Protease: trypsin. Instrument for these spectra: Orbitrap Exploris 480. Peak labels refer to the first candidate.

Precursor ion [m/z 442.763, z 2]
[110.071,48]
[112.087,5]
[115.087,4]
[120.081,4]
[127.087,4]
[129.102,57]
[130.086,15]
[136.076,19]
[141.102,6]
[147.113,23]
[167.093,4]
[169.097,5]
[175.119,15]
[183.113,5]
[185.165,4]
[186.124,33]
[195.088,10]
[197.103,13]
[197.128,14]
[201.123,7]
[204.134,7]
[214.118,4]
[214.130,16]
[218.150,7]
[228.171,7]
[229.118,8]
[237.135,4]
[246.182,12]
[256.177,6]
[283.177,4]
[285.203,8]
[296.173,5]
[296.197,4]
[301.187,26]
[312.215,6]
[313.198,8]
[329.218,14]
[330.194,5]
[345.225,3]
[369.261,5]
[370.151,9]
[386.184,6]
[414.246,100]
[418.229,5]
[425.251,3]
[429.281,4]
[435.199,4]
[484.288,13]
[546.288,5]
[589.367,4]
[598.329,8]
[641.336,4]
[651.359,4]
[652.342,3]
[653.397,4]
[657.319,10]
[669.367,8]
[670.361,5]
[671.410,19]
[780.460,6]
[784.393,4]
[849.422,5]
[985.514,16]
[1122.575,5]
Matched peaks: 147.113 [y1 +K]; 204.134 [y2 +G]; 301.187 [y3 +P]; 429.281 [y4 +K]; 671.410 [y6 +EL]; 214.118 [b2 +NV]; 129.102 [y1-H2O]; 130.086 [y1-NH3]; 283.177 [y3-H2O]; 653.397 [y6-H2O]; 186.124 [a2]
Peptide: NVELKPGK
How sure: 99%
Backbone bonds with an ion: 5 of 7 | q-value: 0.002 | Precursor neutral mass: 883.511 Da | Termini: one end was not made by the enzyme